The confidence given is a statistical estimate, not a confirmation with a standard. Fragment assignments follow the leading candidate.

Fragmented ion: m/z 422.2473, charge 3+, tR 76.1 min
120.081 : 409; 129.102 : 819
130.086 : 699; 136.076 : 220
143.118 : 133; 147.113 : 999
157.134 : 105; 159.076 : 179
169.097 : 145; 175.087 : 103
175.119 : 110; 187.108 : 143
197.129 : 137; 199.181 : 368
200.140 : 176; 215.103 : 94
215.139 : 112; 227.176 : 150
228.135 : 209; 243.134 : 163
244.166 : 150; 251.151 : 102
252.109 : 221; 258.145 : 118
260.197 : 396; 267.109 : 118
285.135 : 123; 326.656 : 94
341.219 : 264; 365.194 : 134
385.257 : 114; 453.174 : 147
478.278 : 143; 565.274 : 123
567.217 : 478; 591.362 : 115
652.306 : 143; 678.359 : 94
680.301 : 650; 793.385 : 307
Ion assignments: y1 (147.113); y2 (260.197); b2 (215.103); y1-H2O (129.102); y1-NH3 (130.086); a2 (187.108); a3 (258.145); NLL internal (341.219); HNL internal (365.194); DAEH internal (453.174); HNLL internal (478.278)
Shortlist:
- VDAEHNLLLIK, 90%
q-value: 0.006
Source protein: Large ribosomal subunit protein uL3 (rplC, Q8RIF5)
Residues: 179-189
Species: Fusobacterium nucleatum
Residues the ladder does not order: V1-D2, A3-L9

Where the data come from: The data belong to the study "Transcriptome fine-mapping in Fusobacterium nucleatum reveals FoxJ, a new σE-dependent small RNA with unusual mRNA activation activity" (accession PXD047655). The sample is from Fusobacterium nucleatum subsp. nucleatum ATCC 23726. Recorded for this sample: strain: ATCC 23726; material: cells; genome: NZ_CP028109.1. The protease here was trypsin. Note that the data were acquired on Orbitrap Fusion with HCD fragmentation.